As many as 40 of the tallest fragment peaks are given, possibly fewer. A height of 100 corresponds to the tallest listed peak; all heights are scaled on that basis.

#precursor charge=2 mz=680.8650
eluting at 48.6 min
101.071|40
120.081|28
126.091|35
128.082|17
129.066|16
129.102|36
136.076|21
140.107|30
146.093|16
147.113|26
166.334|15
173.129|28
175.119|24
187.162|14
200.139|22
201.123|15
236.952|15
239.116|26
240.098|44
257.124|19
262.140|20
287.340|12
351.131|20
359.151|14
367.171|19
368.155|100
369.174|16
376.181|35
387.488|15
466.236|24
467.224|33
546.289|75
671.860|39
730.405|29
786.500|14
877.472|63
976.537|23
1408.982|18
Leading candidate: QQQVFK(prop)GLNDK
Chance of being right: 90%
Molecular formula: C60H97N17O19
Calculated monoisotopic mass: 1359.7147 Da
Precursor error: +0.6 ppm
Explained intensity: 66%
Bonds covered: 8 of 10
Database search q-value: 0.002
Protein: Trifunctional enzyme subunit alpha, mitochondrial (Hadha, Q8BMS1)
Taxon: Mus musculus
Order taken from the database: G7-L8
Marked peaks: 101.071 a1, 120.081 imm F, 129.102 y1-H2O, 147.113 y1, 239.116 b2-H2O, 240.098 b2-NH3, 257.124 b2, 262.140 y2, 359.151 y3-NH3, 367.171 b3-H2O, 368.155 b3-NH3, 376.181 y3, 466.236 b4-H2O, 467.224 b4-NH3, 546.289 y5, 671.860 parent-H2O 2+, 730.405 y6, 877.472 y7, 976.537 y8

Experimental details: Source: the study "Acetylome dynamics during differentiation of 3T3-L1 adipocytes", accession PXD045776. Species of origin: Mus musculus. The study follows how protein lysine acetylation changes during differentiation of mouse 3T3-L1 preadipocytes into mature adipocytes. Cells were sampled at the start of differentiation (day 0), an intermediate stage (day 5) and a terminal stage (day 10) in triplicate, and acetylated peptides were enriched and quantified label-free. The sample: strain: 3T3-L1; material: differentiating adipocyte cells; extract: acetyl-lysine peptide immunoaffinity enrichment. Protease used: trypsin. The mass spectrometer was Q Exactive HF.